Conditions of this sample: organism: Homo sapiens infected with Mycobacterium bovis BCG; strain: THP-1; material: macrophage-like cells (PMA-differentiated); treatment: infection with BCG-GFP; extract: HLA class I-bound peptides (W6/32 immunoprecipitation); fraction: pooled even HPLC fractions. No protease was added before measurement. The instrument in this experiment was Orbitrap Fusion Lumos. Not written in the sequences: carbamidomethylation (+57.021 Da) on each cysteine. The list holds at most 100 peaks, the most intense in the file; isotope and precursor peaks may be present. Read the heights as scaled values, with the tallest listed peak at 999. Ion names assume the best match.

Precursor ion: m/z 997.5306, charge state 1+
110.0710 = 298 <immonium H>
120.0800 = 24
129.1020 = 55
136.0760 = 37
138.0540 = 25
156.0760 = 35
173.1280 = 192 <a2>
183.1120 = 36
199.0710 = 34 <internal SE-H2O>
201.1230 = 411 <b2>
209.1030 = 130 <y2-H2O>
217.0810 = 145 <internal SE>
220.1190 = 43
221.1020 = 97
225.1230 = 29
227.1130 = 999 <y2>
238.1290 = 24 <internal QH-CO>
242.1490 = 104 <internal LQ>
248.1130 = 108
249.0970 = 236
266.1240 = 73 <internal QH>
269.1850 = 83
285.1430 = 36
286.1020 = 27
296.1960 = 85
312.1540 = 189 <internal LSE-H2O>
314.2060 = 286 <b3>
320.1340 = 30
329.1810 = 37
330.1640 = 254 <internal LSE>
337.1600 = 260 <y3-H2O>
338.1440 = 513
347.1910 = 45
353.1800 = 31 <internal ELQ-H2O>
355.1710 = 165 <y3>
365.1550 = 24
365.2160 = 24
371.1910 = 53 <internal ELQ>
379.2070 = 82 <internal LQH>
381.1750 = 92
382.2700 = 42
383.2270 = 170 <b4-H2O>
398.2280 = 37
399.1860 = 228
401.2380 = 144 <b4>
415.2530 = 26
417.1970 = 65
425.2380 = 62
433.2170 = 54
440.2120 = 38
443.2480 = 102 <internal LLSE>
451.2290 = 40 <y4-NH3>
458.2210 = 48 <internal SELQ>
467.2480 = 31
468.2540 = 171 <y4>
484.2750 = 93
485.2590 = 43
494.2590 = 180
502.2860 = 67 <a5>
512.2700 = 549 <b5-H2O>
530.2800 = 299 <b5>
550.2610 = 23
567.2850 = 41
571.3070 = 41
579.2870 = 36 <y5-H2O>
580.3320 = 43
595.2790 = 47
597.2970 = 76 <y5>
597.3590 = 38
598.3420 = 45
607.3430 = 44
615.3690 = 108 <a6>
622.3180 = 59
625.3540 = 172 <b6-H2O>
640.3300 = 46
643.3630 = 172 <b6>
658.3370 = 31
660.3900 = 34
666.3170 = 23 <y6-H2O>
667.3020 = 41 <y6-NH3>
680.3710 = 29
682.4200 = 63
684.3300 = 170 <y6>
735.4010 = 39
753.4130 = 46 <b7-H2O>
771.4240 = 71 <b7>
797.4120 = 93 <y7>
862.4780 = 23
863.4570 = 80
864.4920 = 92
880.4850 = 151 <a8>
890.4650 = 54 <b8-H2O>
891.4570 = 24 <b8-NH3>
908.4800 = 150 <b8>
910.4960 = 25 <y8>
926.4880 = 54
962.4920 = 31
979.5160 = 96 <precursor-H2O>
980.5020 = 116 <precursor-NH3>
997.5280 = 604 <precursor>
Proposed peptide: SLLSELQHA (99%)
PTMs: none; Monoisotopic mass: 996.5240 Da; Matched intensity: 68%; Backbone bonds with an ion: 8 of 8; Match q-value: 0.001; Source protein: Guanylate-binding protein 5 (GBP5, Q96PP8)